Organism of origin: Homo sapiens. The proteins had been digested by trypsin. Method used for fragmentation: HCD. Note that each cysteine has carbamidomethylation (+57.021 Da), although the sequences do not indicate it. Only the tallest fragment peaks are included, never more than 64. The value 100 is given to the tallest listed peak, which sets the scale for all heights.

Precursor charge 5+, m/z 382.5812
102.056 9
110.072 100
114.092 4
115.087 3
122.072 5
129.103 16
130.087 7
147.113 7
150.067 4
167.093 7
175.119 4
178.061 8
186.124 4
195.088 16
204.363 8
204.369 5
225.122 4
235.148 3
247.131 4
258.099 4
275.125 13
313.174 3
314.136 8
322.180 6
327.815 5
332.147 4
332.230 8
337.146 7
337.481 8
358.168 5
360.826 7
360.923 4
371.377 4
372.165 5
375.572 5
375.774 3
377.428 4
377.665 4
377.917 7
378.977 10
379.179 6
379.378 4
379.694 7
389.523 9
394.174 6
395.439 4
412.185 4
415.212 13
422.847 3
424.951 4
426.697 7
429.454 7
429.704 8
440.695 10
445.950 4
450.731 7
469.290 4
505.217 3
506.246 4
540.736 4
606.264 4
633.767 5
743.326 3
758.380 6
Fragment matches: y1 +K at 147.113, y3 +GK at 332.230, y4 +H at 469.290, y4²⁺ at 235.148, y6²⁺ +SS at 322.180, y7 +D at 758.380, y7²⁺ at 379.694, y8²⁺ +A at 415.212, y9²⁺ +A at 450.731, y11³⁺ +HE at 389.523, b2 +GH at 195.088, b3 +H at 332.147, b5 +HH at 606.264, b6 +H at 743.326, b6²⁺ at 372.165, b7²⁺ +H at 440.695, b8²⁺ +E at 505.217, b8³⁺ at 337.146, b9²⁺ +A at 540.736, b9³⁺ at 360.826, b11²⁺ +AD at 633.767, b11³⁺ at 422.847, y1-H2O at 129.103, y1-NH3 at 130.087, y6-H2O²⁺ at 313.174, y10-H2O²⁺ at 506.246, b3-H2O at 314.136, a2 at 167.093, parent-H2O⁵⁺ at 378.977, parent-NH3⁵⁺ at 379.179, internal GK at 186.124, internal HH-CO at 247.131, internal HH at 275.125, internal HHH at 412.185, Imm-E at 102.056, Imm-H at 110.072, b8³⁺ isotope at 337.481, parent-NH3⁵⁺ isotope at 379.378
Ranked matches: {"GHHHHHHEAADSSHGKK": 0.99}
Modified residues: none; Theoretical neutral mass: 1907.8636 Da; Error: +3.1 ppm; Share of listed intensity explained: 73%; Cleavages seen: 12 of 16; Species: Homo sapiens; Order not shown by the fragments: G1-H2, G15-K16